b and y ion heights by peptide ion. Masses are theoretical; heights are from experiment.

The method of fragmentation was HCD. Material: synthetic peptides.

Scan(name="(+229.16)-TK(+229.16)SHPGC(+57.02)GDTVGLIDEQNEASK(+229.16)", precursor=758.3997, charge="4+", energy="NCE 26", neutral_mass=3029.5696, ions={
    376.276: (340, "y1+"),
    389.219: (40, "y5++"),
    453.248: (60, "y6++"),
    456.787: (160, "b4++"),
    463.308: (859, "y2+"),
    500.594: (60, "b10+++"),
    533.617: (60, "b11+++"),
    534.345: (959, "y3+"),
    552.624: (440, "b12+++"),
    590.319: (420, "b13+++"),
    613.839: (20, "b7++"),
    628.013: (120, "b14+++"),
    663.387: (360, "y4+"),
    666.356: (460, "b15+++"),
    699.864: (160, "b9++"),
    709.370: (300, "b16+++"),
    750.387: (120, "b10++"),
    752.056: (340, "b17+++"),
    777.430: (440, "y5+"),
    790.070: (300, "b18+++"),
    799.922: (400, "b11++"),
    828.432: (519, "b12++"),
    833.085: (679, "b19+++"),
    856.764: (120, "b20+++"),
    884.974: (999, "b13++"),
    905.489: (100, "y6+"),
    912.567: (80, "b4+"),
    941.516: (679, "b14++"),
    999.030: (480, "b15++"),
    1034.532: (40, "y7+"),
    1063.551: (420, "b16++"),
    1127.581: (240, "b17++"),
    1149.558: (120, "y8+"),
    1184.602: (20, "b18++")
})

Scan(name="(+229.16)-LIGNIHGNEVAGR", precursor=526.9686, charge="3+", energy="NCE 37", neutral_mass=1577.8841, ions={
    175.119: (70, "y1+"),
    232.140: (30, "y2+"),
    303.178: (60, "y3+"),
    343.254: (120, "b1+"),
    402.246: (130, "y4+"),
    420.210: (300, "y8++"),
    439.276: (70, "b6++"),
    456.338: (110, "b2+"),
    467.787: (60, "b7++"),
    476.752: (10, "y9++"),
    513.360: (180, "b3+"),
    524.809: (60, "b8++"),
    531.289: (80, "y5+"),
    562.284: (20, "y11++"),
    589.330: (100, "b9++"),
    618.826: (20, "y12++"),
    627.403: (999, "b4+"),
    638.864: (20, "b10++"),
    645.331: (180, "y6+"),
    702.353: (989, "y7+"),
    740.487: (430, "b5+"),
    839.412: (230, "y8+"),
    952.496: (10, "y9+"),
    1123.560: (20, "y11+")
})

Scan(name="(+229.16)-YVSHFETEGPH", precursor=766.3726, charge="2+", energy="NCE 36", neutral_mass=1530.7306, ions={
    156.077: (999, "y1+"),
    253.130: (509, "y2+"),
    310.151: (589, "y3+"),
    393.234: (400, "b1+"),
    432.234: (160, "b5++"),
    439.194: (110, "y4+"),
    492.302: (260, "b2+"),
    496.756: (260, "b6++"),
    540.241: (160, "y5+"),
    547.279: (70, "b7++"),
    579.334: (410, "b3+"),
    640.311: (100, "b9++"),
    716.393: (519, "b4+"),
    816.352: (100, "y7+"),
    863.461: (210, "b5+"),
    992.504: (210, "b6+"),
    1093.552: (80, "b7+"),
    1222.594: (70, "b8+"),
    1279.616: (110, "b9+")
})

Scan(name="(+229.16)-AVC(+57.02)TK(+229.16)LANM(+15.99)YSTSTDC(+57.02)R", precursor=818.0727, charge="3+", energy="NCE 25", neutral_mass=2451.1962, ions={
    175.119: (71, "y1+"),
    335.150: (856, "y2+"),
    509.810: (36, "b5++"),
    566.352: (71, "b6++"),
    601.870: (71, "b7++"),
    658.892: (71, "b8++"),
    813.941: (71, "b10++"),
    857.457: (36, "b11++"),
    1002.021: (36, "b14++"),
    1059.534: (999, "b15++"),
    1076.505: (36, "y16++"),
    1139.550: (71, "b16++")
})

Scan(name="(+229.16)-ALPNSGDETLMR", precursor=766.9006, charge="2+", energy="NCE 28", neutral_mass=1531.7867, ions={
    175.119: (230, "y1+"),
    301.207: (599, "b1+"),
    306.159: (20, "y2+"),
    414.291: (999, "b2+"),
    419.243: (20, "y3+"),
    520.291: (150, "y4+"),
    560.259: (40, "y10++"),
    616.801: (50, "y11++"),
    625.387: (50, "b4+"),
    649.334: (400, "y5+"),
    712.419: (30, "b5+"),
    764.361: (10, "y6+"),
    769.441: (20, "b6+"),
    821.382: (30, "y7+"),
    884.468: (250, "b7+"),
    908.414: (40, "y8+"),
    1013.510: (70, "b8+"),
    1022.457: (20, "y9+"),
    1114.558: (50, "b9+"),
    1119.510: (579, "y10+"),
    1227.642: (60, "b10+"),
    1232.594: (130, "y11+"),
    1358.682: (70, "b11+")
})